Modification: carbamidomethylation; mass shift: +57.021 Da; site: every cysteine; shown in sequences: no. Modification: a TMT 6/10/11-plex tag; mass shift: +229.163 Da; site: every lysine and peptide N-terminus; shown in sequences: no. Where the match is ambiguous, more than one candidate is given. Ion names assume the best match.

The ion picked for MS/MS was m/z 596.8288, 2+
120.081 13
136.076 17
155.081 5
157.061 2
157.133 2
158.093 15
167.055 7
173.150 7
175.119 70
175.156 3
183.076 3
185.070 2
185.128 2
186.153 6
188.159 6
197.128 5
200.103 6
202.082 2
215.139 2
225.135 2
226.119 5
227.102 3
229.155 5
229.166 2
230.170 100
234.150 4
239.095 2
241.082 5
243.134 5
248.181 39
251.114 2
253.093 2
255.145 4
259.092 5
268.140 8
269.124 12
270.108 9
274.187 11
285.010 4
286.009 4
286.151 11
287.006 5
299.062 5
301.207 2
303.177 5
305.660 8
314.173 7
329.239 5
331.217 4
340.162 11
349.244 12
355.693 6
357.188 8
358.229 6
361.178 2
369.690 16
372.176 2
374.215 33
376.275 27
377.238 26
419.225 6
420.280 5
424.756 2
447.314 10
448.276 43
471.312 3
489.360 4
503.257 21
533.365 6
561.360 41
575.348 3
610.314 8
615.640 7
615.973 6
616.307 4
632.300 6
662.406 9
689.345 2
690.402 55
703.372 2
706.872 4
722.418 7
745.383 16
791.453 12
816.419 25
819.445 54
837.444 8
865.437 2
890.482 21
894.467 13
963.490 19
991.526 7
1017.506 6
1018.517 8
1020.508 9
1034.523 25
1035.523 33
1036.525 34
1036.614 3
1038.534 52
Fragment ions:
y1 +R	175.119
y2 +Q	303.177
y3 +A	374.215
y4 +E	503.257
y5 +E	632.300
y6 +L	745.383
y7 +A	816.419
b1 +F	377.238
b2 +A	448.276
b3 +L	561.360
b4 +E	690.402
b5 +E	819.445
b6 +A	890.482
y1-17	158.093
y2-17	286.151
y3-17	357.188
a1	349.244
a2	420.280
a3	533.365
a4	662.406
a5	791.453
internal AL-28	157.133
internal AL	185.128
internal AQ	200.103
internal LE-28	215.139
internal EE-18	241.082
internal LE	243.134
internal EE	259.092
internal ALE	314.173
internal LEE	372.176
imm(F)	120.081
tag ion	230.170
Call: FALEEAQR (99%)
PTMs: only the fixed ones | Formula: C50[13C]4H86N13[15N]O16 | Calculated mass: 1191.6451 Da | Explained intensity: 53% | Bonds covered: 7 of 7 | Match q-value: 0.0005 | Protein's organism: Homo sapiens | Order taken from the database: none

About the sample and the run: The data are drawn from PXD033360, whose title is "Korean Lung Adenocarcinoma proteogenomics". The sample was taken from Homo sapiens. The peptides come from proteins digested with trypsin. The instrument was Q Exactive, and the fragmentation method was HCD.